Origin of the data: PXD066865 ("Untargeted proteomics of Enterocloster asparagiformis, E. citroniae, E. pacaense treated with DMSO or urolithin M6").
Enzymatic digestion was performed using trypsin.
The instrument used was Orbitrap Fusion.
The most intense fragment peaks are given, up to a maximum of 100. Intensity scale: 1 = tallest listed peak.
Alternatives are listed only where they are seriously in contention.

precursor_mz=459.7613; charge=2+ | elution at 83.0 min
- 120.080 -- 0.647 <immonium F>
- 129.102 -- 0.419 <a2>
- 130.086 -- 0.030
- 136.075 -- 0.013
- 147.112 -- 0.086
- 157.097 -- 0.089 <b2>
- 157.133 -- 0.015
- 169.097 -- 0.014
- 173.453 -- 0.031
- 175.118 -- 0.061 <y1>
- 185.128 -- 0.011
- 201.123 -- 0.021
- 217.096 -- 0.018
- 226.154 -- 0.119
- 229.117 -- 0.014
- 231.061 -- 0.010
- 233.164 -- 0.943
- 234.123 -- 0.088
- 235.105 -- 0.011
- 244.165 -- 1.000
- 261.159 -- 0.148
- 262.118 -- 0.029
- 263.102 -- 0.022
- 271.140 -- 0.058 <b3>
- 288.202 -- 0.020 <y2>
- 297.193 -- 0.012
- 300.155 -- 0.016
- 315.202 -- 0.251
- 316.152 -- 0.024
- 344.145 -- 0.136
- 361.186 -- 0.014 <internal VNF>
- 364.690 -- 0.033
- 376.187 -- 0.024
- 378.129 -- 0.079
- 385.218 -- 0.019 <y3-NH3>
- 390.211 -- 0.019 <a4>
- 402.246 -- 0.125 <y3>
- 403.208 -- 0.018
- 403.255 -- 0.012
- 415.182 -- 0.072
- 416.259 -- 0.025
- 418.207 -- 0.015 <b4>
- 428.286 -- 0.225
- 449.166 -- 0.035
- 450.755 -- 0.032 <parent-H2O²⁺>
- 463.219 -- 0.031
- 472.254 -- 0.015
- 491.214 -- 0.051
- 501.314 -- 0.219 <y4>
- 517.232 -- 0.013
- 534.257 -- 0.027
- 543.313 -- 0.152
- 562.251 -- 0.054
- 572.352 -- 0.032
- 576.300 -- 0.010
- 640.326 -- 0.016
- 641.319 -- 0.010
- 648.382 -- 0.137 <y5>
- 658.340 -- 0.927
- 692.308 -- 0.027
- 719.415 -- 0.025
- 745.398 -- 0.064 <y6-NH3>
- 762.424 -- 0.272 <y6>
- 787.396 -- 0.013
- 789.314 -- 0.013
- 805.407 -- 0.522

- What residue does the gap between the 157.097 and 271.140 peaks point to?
  The match is asparagine (N): gap 114.043, residue mass 114.043.

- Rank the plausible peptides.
  GVNFVNLR (confidence 99%)
Looks chimeric with: LFDDIAPK (2+), giving y1 147.112, y2 244.165, b2 261.159, y3 315.202, b3 376.187, y4 428.286, b4 491.214, y5 543.313, y6 658.340, y7 805.407